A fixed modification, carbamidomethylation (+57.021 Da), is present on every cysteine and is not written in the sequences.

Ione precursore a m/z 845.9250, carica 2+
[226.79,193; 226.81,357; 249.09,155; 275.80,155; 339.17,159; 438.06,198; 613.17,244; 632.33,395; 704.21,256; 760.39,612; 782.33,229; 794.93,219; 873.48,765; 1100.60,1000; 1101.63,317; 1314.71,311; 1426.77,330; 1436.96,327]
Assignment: M[+15.9949]TQDVNIIQSQIER, probability 0.90
Monoisotopic mass: 1689.8356 Da; Precursor error: -0.1 ppm; Bonds covered: 6 of 13; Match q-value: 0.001; Precursor neutral mass: 1689.835 Da; Order not fixed by the main ion series: M1-T2, D4-V5, N6-I7, S10-R14
Peaks accounted for:
632.33  y5
760.39  y6 +Q
873.48  y7 +I
1100.60  y9 +NI
1314.71  y11 +DV
249.09  b2 +M[+15.9949]T

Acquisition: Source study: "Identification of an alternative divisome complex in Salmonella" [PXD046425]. Origin (species): Salmonella enterica subsp. enterica serovar Typhimurium str. SL1344. Experimental condition: strain: SL1344; material: membrane protein pull-down; genotype: deletion of PBP3SAL; medium: LB pH 4.6; time: mid-exponential phase; extract: NP-40 solubilised membrane proteins. Proteolysis was carried out with trypsin. Data acquired on Orbitrap Exploris 240.